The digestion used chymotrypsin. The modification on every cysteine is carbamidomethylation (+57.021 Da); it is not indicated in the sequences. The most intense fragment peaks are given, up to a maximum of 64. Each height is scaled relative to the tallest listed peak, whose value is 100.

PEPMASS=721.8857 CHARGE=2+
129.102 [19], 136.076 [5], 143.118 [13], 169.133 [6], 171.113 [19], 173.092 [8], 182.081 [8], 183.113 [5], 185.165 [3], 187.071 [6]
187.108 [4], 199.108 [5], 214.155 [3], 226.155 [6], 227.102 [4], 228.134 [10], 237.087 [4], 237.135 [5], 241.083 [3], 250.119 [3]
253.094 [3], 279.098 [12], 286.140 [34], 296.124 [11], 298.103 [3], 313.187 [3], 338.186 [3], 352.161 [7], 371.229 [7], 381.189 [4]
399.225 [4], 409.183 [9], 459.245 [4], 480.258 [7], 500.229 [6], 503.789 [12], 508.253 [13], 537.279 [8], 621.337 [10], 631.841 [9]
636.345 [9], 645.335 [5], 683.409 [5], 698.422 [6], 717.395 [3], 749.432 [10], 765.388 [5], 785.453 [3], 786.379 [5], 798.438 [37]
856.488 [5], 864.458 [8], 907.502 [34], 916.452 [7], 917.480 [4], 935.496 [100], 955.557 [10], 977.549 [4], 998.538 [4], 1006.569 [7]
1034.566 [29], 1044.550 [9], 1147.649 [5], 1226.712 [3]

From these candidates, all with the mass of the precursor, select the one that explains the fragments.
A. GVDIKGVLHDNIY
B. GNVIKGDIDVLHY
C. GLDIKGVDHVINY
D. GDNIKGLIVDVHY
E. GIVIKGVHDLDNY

C, that is, GLDIKGVDHVINY. The number of matched b and y ions is 2 for A, 3 for B, 13 for C, 1 for D and 4 for E.

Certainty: high
Assigned peaks: 136.076 Imm-Y | 143.118 a2 | 171.113 b2 | 182.081 y1 | 228.134 internal IN | 237.135 internal HV | 253.094 internal DH | 279.098 y2-NH3 | 286.140 b3 | 296.124 y2 | 352.161 internal VDH | 371.229 a4 | 399.225 b4 | 409.183 internal GVDH | 459.245 b9-H2O++ | 645.335 y5 | 683.409 b7 | 798.438 b8 | 907.502 a9 | 916.452 y8 | 917.480 b9-H2O | 935.496 b9 | 1006.569 a10 | 1034.566 b10 | 1044.550 y9 | 1147.649 b11